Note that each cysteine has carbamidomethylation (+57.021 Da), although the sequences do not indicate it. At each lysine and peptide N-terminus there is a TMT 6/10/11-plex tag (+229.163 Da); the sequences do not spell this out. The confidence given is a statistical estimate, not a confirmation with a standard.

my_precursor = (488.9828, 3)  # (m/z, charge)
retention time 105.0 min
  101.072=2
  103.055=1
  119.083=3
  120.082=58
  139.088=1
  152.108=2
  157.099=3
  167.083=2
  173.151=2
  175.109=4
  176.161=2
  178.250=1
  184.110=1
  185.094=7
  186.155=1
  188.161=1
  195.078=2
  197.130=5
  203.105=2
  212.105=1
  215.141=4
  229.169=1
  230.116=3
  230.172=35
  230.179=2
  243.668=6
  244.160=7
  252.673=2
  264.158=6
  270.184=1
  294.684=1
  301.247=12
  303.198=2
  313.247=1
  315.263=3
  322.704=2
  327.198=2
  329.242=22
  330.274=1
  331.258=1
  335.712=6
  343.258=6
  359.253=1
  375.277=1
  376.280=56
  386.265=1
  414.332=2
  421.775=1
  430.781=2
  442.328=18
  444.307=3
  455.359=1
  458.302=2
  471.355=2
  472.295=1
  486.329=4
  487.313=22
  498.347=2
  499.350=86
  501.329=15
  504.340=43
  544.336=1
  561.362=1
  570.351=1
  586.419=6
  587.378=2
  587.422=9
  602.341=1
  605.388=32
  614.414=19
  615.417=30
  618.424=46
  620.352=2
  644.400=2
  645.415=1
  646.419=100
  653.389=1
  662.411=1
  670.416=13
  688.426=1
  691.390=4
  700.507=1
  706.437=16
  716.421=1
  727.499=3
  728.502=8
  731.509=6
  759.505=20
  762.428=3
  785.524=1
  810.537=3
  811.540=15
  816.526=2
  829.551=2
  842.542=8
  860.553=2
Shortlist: {"VLGFLTTQK": "99%"}
Modified residues: only the fixed ones
Elemental formula: C63[13C]8H119N13[15N]2O17
Monoisotopic mass: 1463.9117 Da
Cleavages seen: 8 of 8
Species: Desulfitobacterium hafniense
Measured neutral mass: 1463.927 Da
Stretches of unproven order: none
Fragment ions: y1 (376.280) | y2 (504.340) | y2^2 (252.673) | y3 (605.388) | y3^2 (303.198) | y4 (706.437) | b1 (329.242) | b2 (442.328) | b3 (499.350) | b4 (646.419) | b5 (759.505) | b6 (860.553) | y1-NH3 (359.253) | y2-H2O (486.329) | y2-NH3 (487.313) | y2-NH3^2 (244.160) | y3-H2O (587.378) | y3-NH3^2 (294.684) | y4-H2O (688.426) | b6-H2O (842.542) | a1 (301.247) | a2 (414.332) | a3 (471.355) | a4 (618.424) | a5 (731.509) | int(TT-CO) (175.109) | int(TT-H2O) (185.094) | int(LT-H2O) (197.130) | int(TT) (203.105) | int(TQ-H2O) (212.105) | int(LT) (215.141) | int(TQ) (230.116) | immonium Q (101.072) | immonium F (120.082) | whole tag (230.172)

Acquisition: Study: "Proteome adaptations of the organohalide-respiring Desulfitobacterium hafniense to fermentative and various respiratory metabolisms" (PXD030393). Source organism: Desulfitobacterium hafniense DCB-2. Sample details: strain: DCB-2; material: cells; extract: OFF-Gel peptide fraction; fraction: 12. Proteins were proteolysed with trypsin. These are HCD spectra acquired on Orbitrap Fusion Lumos.